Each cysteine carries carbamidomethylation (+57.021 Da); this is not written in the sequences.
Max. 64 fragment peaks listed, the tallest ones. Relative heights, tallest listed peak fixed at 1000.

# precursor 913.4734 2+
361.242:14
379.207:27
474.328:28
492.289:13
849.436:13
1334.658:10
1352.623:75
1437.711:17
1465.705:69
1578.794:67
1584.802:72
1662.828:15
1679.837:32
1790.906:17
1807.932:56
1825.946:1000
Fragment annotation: 361.242 y3 +ITK; 474.328 y4 +I; 849.436 y7 +THD[Cation:Na]; 1334.658 y11; 1584.802 y13 +HL; 379.207 b3 +LQH; 492.289 b4 +L; 1352.623 b11; 1465.705 b12 +I; 1578.794 b13 +I; 1679.837 b14 +T; 1437.711 a12; 1825.946 prec
Top hit: LQHLENELTHDIITK with a sodium ion in place of a proton (+21.982 Da) (unlocalised)
How sure: 90%
Protein: Alpha-1-antitrypsin (SERPINA1, P01009)
Neutral mass: 1824.932 Da

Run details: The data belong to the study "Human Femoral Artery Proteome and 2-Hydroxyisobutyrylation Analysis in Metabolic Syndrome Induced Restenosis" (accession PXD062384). Material from Homo sapiens was analysed. Proteolysis: trypsin. Instrument | timsTOF Pro. These are deconvoluted peaks, so an ion of higher charge, the precursor included, can appear at its 1+ m/z.